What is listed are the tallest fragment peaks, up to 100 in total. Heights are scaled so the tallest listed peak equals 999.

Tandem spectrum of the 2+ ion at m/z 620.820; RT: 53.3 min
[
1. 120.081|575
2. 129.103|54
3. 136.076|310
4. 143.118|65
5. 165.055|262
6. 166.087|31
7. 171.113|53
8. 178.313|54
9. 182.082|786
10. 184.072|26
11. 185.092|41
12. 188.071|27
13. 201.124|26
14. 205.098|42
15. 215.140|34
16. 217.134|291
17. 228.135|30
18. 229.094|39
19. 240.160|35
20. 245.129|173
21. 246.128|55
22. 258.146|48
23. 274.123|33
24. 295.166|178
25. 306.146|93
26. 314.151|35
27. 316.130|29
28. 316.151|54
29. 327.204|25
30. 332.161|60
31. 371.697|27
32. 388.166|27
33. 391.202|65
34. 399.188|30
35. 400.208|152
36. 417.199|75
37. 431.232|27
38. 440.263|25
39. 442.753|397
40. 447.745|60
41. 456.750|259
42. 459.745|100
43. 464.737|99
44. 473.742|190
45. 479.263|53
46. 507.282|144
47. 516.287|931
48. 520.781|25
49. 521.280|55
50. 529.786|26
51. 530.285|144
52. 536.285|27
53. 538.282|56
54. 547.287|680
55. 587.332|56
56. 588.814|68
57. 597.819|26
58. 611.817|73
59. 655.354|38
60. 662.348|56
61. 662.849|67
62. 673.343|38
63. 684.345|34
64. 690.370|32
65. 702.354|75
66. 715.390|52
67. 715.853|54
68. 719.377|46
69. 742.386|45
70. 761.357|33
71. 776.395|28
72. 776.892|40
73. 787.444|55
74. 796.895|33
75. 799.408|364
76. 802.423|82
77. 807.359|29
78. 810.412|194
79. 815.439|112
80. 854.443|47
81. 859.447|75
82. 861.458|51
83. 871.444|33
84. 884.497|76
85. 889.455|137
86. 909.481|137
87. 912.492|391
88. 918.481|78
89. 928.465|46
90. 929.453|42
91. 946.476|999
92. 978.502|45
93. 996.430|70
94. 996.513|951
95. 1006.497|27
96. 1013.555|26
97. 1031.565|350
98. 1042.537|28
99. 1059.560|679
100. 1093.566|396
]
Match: FPSVRQSSGLY
Conf.: 0.99
PTMs: none
Monoisotopic mass: 1239.6248 Da
Bonds covered: 10 of 10
Termini: one end was not made by the enzyme
Order not fixed by the main ion series: none
Assignments: 120.08 Imm-F, 136.08 Imm-Y, 143.12 int(GL-CO), 171.11 int(GL), 182.08 y1, 185.09 int(PS), 217.13 a2, 245.13 b2, 258.15 int(SGL), 295.17 y2, 314.15 b3-H2O, 332.16 b3, 431.23 b4, 440.26 int(PSVR), 464.74 b9-H2O++, 473.74 b9++, 521.28 b10-H2O++, 530.29 b10++, 538.28 y10-H2O++, 547.29 y10++, 587.33 b5, 611.82 precursor-H2O++, 655.35 int(PSVRQS), 715.39 b6, 802.42 b7, 810.41 y7, 861.46 a8, 871.44 b8-H2O, 889.46 b8, 909.48 y8, 918.48 a9, 928.47 b9-H2O, 929.45 b9-NH3, 946.48 b9, 978.50 y9-H2O, 996.51 y9, 1031.57 a10, 1042.54 b10-NH3, 1059.56 b10, 1093.57 y10

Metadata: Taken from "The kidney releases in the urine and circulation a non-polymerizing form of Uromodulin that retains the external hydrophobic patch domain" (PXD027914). Taxon: Homo sapiens. Sample details: method: Orbitrap Fusion Lumos, chymotrypsin digest, EThcD. The enzyme used for digestion was chymotrypsin. The peptide ions were fragmented by HCD.